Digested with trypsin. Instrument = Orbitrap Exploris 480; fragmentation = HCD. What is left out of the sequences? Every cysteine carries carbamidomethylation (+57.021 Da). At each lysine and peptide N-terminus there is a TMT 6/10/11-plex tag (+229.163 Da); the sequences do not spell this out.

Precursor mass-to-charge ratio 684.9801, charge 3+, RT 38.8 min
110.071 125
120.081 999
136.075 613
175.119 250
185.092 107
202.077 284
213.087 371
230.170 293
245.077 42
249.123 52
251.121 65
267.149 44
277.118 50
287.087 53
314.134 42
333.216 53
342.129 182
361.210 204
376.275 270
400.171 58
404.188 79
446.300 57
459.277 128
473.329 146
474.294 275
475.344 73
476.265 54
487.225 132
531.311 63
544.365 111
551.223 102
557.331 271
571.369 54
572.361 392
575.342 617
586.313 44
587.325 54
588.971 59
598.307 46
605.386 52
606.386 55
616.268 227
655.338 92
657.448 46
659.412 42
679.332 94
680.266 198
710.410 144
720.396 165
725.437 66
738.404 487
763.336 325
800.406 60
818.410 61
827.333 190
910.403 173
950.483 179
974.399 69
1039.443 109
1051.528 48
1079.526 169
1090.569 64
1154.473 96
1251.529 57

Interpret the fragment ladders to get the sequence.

Converting the precursor at m/z 684.9801 (3+) to neutral mass gives 2051.918 Da.

y-ion ladder, read starting at the C-terminus, from H2O plus a proton (19.018):
y1 175.119: +156.101 = R
y3 404.188: +229.069 = a gap, perhaps D + N
y4 551.223: +147.035 = M(+15.99)
y5 680.266: +129.043 = E
y6 827.333: +147.067 = F
y7 974.399: +147.066 = F
Delta (MH+ - last y): 1078.53 = a gap that this step does not resolve

b series, read from the N-terminus, starting from a proton (1.007):
b1 361.210: +360.203 = M with the terminal +229.16
b2 474.294: +113.084 = L/I
b3 575.342: +101.048 = T
b4 738.404: +163.062 = Y
b6 950.483: +212.079 = a gap, perhaps D + P
b7 1079.526: +129.043 = E

Together the steps give MLTY<212.079>EFFEM[Oxidation]<229.069>R, with each open stretch written as its mass. L stands for leucine or isoleucine, which have the same mass.

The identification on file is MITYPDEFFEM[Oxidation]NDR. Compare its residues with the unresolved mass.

- PD: calculated 212.080, observed 212.079
- ND: calculated 229.070, observed 229.069
Its calculated mass is 2051.917 Da, and the precursor gives 2051.918.

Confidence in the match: 99%
Explained peaks: 175.119: y1, 404.188: y3, 551.223: y4, 680.266: y5, 827.333: y6, 974.399: y7, 361.210: b1, 474.294: b2, 575.342: b3, 738.404: b4, 950.483: b6, 1079.526: b7, 487.225: y4-CH4SO, 616.268: y5-CH4SO, 763.336: y6-CH4SO, 910.403: y7-CH4SO, 1039.443: y8-CH4SO, 1154.473: y9-CH4SO, 1251.529: y10-CH4SO, 557.331: b3-H2O, 720.396: b4-H2O, 333.216: a1, 446.300: a2, 710.410: a4, 1051.528: a7, 185.092: int PD-CO, 213.087: int PD, 245.077: int DE, 249.123: int EF-CO, 277.118: int EF, 342.129: int PDE, 120.081: Imm-F, 136.075: Imm-Y, 230.170: tag ion